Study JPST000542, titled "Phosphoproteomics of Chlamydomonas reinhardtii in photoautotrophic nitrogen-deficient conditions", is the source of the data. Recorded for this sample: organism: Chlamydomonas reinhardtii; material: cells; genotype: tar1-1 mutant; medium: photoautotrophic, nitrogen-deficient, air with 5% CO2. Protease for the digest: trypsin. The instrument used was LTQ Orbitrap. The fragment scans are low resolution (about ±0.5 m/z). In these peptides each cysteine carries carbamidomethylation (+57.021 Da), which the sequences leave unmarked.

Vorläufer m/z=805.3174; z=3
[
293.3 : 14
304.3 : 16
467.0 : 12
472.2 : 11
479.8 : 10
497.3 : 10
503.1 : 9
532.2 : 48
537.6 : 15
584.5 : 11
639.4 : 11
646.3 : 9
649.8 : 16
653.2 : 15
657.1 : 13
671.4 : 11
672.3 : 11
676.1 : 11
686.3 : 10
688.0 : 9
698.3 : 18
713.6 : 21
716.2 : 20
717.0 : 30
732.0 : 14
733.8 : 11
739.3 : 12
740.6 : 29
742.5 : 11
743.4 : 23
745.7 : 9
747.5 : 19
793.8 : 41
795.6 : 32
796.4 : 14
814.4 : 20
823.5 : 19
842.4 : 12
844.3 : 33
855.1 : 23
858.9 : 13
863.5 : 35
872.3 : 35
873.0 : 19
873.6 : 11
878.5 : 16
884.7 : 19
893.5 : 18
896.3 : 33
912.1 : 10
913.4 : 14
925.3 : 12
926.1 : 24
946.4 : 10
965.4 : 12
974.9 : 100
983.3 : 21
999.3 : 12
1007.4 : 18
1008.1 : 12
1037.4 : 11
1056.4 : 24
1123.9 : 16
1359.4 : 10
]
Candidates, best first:
- SSEYGM(ox)GPASGGM(ox)NGSGGS(ph)VTQQR (0.80)
- SSEYGM(ox)GPASGGM(ox)NGS(ph)GGSVTQQR (0.10)
- SSEYGM(ox)GPASGGM(ox)NGSGGSVT(ph)QQR (0.10)
The doubt is over which residue is modified.
Precursor neutral mass: 2412.930 Da
Annotated peaks, taking the likeliest candidate:
[
293.3 : 14 = ?
304.3 : 16 = ?
467.0 : 12 = ?
472.2 : 11 = ?
479.8 : 10 = y10-H3PO4²⁺
497.3 : 10 = ?
503.1 : 9 = ?
532.2 : 48 = y4
537.6 : 15 = ?
584.5 : 11 = ?
639.4 : 11 = ?
646.3 : 9 = ?
649.8 : 16 = ?
653.2 : 15 = b6-H2O
657.1 : 13 = ?
671.4 : 11 = ?
672.3 : 11 = ?
676.1 : 11 = ?
686.3 : 10 = ?
688.0 : 9 = y13²⁺
698.3 : 18 = ?
713.6 : 21 = ?
716.2 : 20 = y14²⁺
717.0 : 30 = ?
732.0 : 14 = ?
733.8 : 11 = ?
739.3 : 12 = ?
740.6 : 29 = ?
742.5 : 11 = ?
743.4 : 23 = ?
745.7 : 9 = ?
747.5 : 19 = ?
793.8 : 41 = ?
795.6 : 32 = y16²⁺
796.4 : 14 = ?
814.4 : 20 = y8-H3PO4
823.5 : 19 = y18-H3PO4²⁺
842.4 : 12 = ?
844.3 : 33 = y17²⁺
855.1 : 23 = ?
858.9 : 13 = ?
863.5 : 35 = y18-H2O²⁺
872.3 : 35 = y18²⁺
873.0 : 19 = ?
873.6 : 11 = ?
878.5 : 16 = ?
884.7 : 19 = ?
893.5 : 18 = ?
896.3 : 33 = b9
912.1 : 10 = ?
913.4 : 14 = ?
925.3 : 12 = ?
926.1 : 24 = ?
946.4 : 10 = y19²⁺
965.4 : 12 = b10-H2O or y20-H2O²⁺
974.9 : 100 = ?
983.3 : 21 = b10
999.3 : 12 = y9
1007.4 : 18 = b22-H3PO4²⁺ or y21-H3PO4²⁺
1008.1 : 12 = ?
1037.4 : 11 = ?
1056.4 : 24 = y10
1123.9 : 16 = ?
1359.4 : 10 = ?
]